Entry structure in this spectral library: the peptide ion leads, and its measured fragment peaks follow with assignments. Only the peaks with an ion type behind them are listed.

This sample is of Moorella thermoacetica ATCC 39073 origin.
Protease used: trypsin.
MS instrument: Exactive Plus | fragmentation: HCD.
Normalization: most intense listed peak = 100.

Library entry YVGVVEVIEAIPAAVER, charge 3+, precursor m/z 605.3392
(136.075 17.1%) imm Y
(141.102 5.6%) int(PA-CO)
(169.096 5.4%) int(PA)
(175.118 20.1%) y1
(201.122 4.6%) int(VE-CO)
(215.138 4.8%) int(IE-CO)
(229.117 4.8%) int(VE)
(235.143 14.8%) a2
(240.133 5.8%) int(PAA)
(243.133 7.2%) int(IE)
(263.138 6.5%) b2
(321.681 24.7%) y6++
(474.265 11.9%) y4
(545.301 14.6%) y5
(642.354 100.0%) y6
(647.337 8.8%) b6
(746.406 10.2%) b7
(755.438 5.2%) y7
(826.476 6.5%) y8
(859.490 4.5%) b8
(955.517 7.4%) y9
(988.537 4.4%) b9
Assignment confidence: 99%

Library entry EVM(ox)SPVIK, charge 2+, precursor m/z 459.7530
(70.066 37.5%) imm P
(72.081 55.4%) imm V
(84.045 18.1%) imm E-H2O
(84.081 47.7%) imm K-NH3
(86.097 100.0%) imm L/I
(102.055 13.5%) a1
(129.102 63.3%) y1-H2O
(130.086 22.7%) y1-NH3
(147.113 43.6%) y1
(169.133 6.7%) int(PV-CO)
(197.128 11.0%) int(PV)
(201.123 44.4%) a2
(211.107 9.2%) b2-H2O
(260.196 17.5%) y2
(284.161 6.8%) int(SPV)
(358.142 13.1%) b3-H2O
(456.318 13.8%) y4
(543.350 14.6%) y5
(626.388 6.4%) y6-CH4SO
(690.385 9.0%) y6
Assignment confidence: 99%

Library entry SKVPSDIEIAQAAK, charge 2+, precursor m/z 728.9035
(129.102 45.4%) y1-H2O
(130.086 5.5%) y1-NH3
(147.113 11.5%) y1
(198.124 6.6%) b2-H2O
(216.134 73.5%) b2
(229.118 7.0%) int(DI)
(297.192 37.1%) b3-H2O
(300.119 7.0%) int(PSD)
(315.203 70.7%) b3
(417.245 5.4%) y4
(488.282 12.8%) y5
(542.244 9.5%) int(PSDIE)
(571.806 22.5%) y11++
(601.367 7.7%) y6
(621.342 5.7%) y12++
(655.329 7.4%) int(PSDIEI)
(843.497 6.9%) y8
(958.522 5.7%) y9
(1045.553 10.2%) y10
(1142.605 100.0%) y11
(1241.677 9.9%) y12
Assignment confidence: 99%

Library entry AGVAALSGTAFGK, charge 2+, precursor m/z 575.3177
(84.081 15.4%) imm K-NH3
(86.097 100.0%) imm L/I
(120.081 24.0%) imm F
(129.102 34.2%) y1-H2O
(143.081 10.6%) int(AA)
(147.113 13.7%) y1
(171.113 10.5%) int(VA)
(173.128 10.0%) int(LS-CO)
(183.113 15.7%) int(LS-H2O)
(200.139 10.0%) a3
(201.123 10.5%) int(LS)
(204.134 26.6%) y2
(228.134 72.4%) b3
(271.174 20.8%) a4
(299.169 31.5%) b4
(342.213 21.2%) a5
(351.202 35.4%) y3
(370.208 16.2%) b5
(422.240 15.9%) y4
(580.308 31.0%) y6
(667.340 67.6%) y7
(780.423 51.8%) y8
(851.460 43.5%) y9
(922.498 39.9%) y10
Assignment confidence: 99%

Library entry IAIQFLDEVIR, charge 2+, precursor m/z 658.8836
(101.071 21.9%) imm Q
(102.055 15.0%) imm E
(120.081 55.3%) imm F
(157.133 40.3%) a2
(158.092 8.1%) y1-NH3
(175.118 49.7%) y1
(185.128 71.9%) b2
(242.149 35.5%) int(IQ)
(288.202 9.8%) y2
(298.211 11.6%) b3
(313.186 10.4%) int(AIQ)
(387.270 8.8%) y3
(460.256 8.9%) int(AIQF)
(501.272 18.8%) y8-H2O++
(516.313 26.4%) y4
(631.339 27.6%) y5
(744.421 42.5%) y6
(891.489 100.0%) y7
(1002.525 27.1%) y8-NH3
(1019.548 53.1%) y8
(1132.632 16.7%) y9
(1203.673 10.6%) y10
Assignment confidence: 99%

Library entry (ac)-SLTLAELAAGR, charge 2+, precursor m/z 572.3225
(84.045 8.5%) imm E-H2O
(86.097 100.0%) imm L/I
(102.055 6.6%) a1
(157.133 5.4%) int(LA-CO)
(158.092 5.6%) y1-NH3
(175.119 20.4%) y1
(185.127 4.6%) int(LA)
(215.138 8.4%) a2
(225.122 18.4%) b2-H2O
(232.139 10.2%) y2
(243.133 11.6%) b2
(303.176 14.1%) y3
(314.170 3.5%) int(LAE)
(326.170 52.1%) b3-H2O
(344.180 14.5%) b3
(374.213 16.0%) y4
(439.254 19.0%) b4-H2O
(457.266 7.1%) b4
(487.297 16.5%) y5
(528.301 6.9%) b5
(616.339 24.9%) y6
(687.376 60.6%) y7
(800.459 22.6%) y8
(901.507 10.7%) y9
Assignment confidence: 99%